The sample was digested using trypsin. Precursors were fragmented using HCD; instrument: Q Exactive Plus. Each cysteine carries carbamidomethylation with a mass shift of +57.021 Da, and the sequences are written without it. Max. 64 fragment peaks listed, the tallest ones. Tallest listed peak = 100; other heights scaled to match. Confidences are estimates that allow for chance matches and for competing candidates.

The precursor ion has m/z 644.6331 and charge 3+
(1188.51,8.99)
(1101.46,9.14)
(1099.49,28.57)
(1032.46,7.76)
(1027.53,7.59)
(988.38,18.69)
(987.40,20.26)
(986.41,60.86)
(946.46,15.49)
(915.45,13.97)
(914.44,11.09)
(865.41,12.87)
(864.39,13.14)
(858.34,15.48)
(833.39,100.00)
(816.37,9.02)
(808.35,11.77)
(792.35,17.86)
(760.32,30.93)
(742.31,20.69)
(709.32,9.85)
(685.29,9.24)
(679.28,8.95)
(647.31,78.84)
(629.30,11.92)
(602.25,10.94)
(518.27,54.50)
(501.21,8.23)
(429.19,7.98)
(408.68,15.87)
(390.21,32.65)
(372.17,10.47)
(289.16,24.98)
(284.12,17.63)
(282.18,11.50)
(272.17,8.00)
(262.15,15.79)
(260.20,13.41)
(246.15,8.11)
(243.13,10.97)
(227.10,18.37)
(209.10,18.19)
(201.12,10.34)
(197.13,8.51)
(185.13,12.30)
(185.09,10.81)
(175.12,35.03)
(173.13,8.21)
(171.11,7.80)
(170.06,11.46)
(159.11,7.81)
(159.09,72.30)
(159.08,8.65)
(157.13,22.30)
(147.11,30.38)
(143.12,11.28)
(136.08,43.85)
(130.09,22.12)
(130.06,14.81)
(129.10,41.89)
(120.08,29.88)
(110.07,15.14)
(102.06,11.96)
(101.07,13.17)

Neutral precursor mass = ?
1930.877 Da, from (m/z − 1.00728) × 3.

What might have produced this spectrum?
AHYETTGPEIWEQTGGR (very high)

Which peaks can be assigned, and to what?
175.12 -> y1, 289.16 -> y3, 390.21 -> y4, 518.27 -> y5, 647.31 -> y6, 833.39 -> y7, 946.46 -> y8, 209.10 -> b2, 372.17 -> b3, 501.21 -> b4, 602.25 -> b5, 760.32 -> b7, 429.19 -> b8 2+, 986.41 -> b9, 1099.49 -> b10, 629.30 -> y6-H2O, 816.37 -> y7-NH3, 408.68 -> y7-NH3 2+, 685.29 -> b6-H2O, 742.31 -> b7-H2O, 159.08 -> TG internal, 227.10 -> PE internal, 243.13 -> EI internal, 284.12 -> GPE internal, 101.07 -> immonium Q, 102.06 -> immonium E, 110.07 -> immonium H, 136.08 -> immonium Y, 159.09 -> immonium W

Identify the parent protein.
Cysteine synthase 1 (AXG93_531s1150, A0A176VQG0), residues 258 to 274 (shared; other genes: 1).

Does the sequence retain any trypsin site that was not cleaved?
No.

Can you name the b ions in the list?
b2, b3, b4, b5, b7, b8, b9 and b10.

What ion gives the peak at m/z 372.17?
The ion at m/z 372.17 is b3, corresponding to the first 3 residues (AHY), charge 1+.